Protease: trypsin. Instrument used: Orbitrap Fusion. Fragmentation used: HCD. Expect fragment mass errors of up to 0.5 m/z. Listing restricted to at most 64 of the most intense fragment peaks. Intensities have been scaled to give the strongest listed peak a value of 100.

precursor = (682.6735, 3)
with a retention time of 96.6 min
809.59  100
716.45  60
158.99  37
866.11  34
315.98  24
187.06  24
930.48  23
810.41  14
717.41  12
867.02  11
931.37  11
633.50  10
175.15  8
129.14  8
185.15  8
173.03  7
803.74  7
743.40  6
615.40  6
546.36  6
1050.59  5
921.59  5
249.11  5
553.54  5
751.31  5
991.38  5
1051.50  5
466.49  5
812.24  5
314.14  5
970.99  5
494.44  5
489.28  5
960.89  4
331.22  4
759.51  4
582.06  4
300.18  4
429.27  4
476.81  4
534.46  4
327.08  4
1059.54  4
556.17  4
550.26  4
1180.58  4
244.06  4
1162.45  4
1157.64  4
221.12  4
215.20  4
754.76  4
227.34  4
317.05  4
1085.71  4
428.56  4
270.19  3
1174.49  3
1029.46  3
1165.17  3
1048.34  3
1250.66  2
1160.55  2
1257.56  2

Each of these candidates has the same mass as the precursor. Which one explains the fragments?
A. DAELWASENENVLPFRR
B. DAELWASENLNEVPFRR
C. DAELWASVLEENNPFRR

C: DAELWASVLEENNPFRR. How many b and y ions match? 10 for A, 11 for B and 13 for C.

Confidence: 0.99
Peak labels: imm. W 158.99, y1 175.15, b2 187.06, b3 315.98, y2 331.22, b4 429.27, b5 615.40, y12²⁺ 716.45, y13²⁺ 809.59, y14²⁺ 866.11, y15²⁺ 930.48, y9 1174.49